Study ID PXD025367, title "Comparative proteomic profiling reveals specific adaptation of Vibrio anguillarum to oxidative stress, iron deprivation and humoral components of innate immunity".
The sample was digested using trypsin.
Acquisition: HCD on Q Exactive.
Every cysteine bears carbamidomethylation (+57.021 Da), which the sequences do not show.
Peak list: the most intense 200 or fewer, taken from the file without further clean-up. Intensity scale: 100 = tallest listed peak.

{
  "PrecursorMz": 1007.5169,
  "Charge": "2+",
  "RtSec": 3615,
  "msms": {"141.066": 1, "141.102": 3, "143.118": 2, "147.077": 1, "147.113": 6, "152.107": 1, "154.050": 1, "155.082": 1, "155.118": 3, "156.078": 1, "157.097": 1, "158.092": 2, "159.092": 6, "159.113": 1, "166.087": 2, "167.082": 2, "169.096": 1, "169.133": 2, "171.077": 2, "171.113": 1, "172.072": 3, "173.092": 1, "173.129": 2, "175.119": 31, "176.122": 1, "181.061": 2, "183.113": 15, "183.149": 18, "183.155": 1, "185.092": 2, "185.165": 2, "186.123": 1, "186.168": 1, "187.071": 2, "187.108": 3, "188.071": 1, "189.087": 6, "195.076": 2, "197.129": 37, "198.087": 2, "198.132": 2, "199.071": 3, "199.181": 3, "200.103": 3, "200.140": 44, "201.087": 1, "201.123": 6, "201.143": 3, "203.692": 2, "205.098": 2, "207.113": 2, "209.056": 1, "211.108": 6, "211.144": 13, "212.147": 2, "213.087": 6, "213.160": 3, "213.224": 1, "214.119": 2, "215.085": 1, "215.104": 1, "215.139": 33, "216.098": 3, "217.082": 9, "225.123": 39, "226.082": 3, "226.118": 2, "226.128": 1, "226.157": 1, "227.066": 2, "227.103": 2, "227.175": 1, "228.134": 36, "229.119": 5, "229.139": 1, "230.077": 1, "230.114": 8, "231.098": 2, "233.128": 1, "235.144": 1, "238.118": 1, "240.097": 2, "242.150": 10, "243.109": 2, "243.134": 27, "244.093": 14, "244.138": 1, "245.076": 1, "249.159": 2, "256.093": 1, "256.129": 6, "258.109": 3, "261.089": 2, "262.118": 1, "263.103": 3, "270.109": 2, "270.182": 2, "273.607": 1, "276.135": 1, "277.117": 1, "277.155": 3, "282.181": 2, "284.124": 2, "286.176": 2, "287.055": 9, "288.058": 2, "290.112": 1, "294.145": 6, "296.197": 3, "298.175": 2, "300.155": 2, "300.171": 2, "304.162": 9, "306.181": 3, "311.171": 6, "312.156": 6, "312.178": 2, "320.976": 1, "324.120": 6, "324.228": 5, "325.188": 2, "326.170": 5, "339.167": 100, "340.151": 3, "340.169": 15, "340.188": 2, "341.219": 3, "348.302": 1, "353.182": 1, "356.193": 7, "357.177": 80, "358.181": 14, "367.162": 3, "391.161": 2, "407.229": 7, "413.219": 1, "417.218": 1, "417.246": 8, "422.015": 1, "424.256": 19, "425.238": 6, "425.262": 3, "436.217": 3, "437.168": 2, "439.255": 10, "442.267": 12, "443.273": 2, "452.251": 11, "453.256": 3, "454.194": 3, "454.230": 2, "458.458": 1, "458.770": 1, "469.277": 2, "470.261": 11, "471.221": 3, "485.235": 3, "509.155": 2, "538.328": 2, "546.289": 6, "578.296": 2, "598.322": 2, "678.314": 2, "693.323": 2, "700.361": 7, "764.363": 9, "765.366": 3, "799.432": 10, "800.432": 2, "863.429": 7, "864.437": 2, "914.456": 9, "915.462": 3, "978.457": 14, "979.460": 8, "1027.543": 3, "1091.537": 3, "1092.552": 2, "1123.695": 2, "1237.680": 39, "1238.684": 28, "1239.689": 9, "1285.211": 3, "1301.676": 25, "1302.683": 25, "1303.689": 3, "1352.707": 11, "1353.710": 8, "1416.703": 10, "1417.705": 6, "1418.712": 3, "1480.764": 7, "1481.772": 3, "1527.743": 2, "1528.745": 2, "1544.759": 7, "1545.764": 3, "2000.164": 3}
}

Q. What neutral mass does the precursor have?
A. 2013.019 Da, calculated as (m/z − 1.00728) × 2.

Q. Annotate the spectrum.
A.
175.119 → y1
304.162 → y2
417.246 → y3
546.289 → y4
693.323 → y5
764.363 → y6
863.429 → y7
978.457 → y8
1091.537 → y9
1301.676 → y11
1416.703 → y12
1544.759 → y13
243.134 → b2
357.177 → b3
470.261 → b4
598.322 → b5
158.092 → y1-NH3
700.361 → y6-CH4SO
799.432 → y7-CH4SO
914.456 → y8-CH4SO
1027.543 → y9-CH4SO
1237.680 → y11-CH4SO
1352.707 → y12-CH4SO
1480.764 → y13-CH4SO
1527.743 → y13-NH3
225.123 → b2-H2O
339.167 → b3-H2O
340.151 → b3-NH3
452.251 → b4-H2O
215.139 → a2
442.267 → a4
143.118 → internal VA-CO
171.113 → internal VA
183.149 → internal PL-CO
185.092 → internal DP-CO
187.108 → internal DV-CO
199.181 → internal LL-CO
200.140 → internal LN-CO
201.123 → internal LD-CO
211.144 → internal PL
213.087 → internal DP
215.104 → internal DV
216.098 → internal QD-CO
227.175 → internal LL
228.134 → internal LN
229.119 → internal LD
242.150 → internal IQ
244.093 → internal QD
324.228 → internal PLL
326.170 → internal DPL
341.219 → internal LNI
356.193 → internal NIQ
439.255 → internal DPLL
454.230 → internal IQDP
469.277 → internal LNIQ
471.221 → internal NIQD
538.328 → internal PLLDV
176.122 → y1 isotope
201.143 → internal LN-CO isotope
212.147 → internal PL isotope
226.128 → b2-H2O isotope
229.139 → internal LN isotope
244.138 → b2 isotope
340.169 → b3-H2O isotope
358.181 → b3 isotope
443.273 → a4 isotope
453.256 → b4-H2O isotope
765.366 → y6 isotope
800.432 → y7-CH4SO isotope
864.437 → y7 isotope
915.462 → y8-CH4SO isotope
979.460 → y8 isotope
1238.684 → y11-CH4SO isotope
1239.689 → y11-CH4SO 2nd isotope
1302.683 → y11 isotope
1303.689 → y11 2nd isotope
1353.710 → y12-CH4SO isotope
1417.705 → y12 isotope
1418.712 → y12 2nd isotope
1481.772 → y13-CH4SO isotope
1528.745 → y13-NH3 isotope
1545.764 → y13 isotope

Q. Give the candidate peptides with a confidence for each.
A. ELNIQDPLLDVAM(+15.99)ELER (prob. 99%)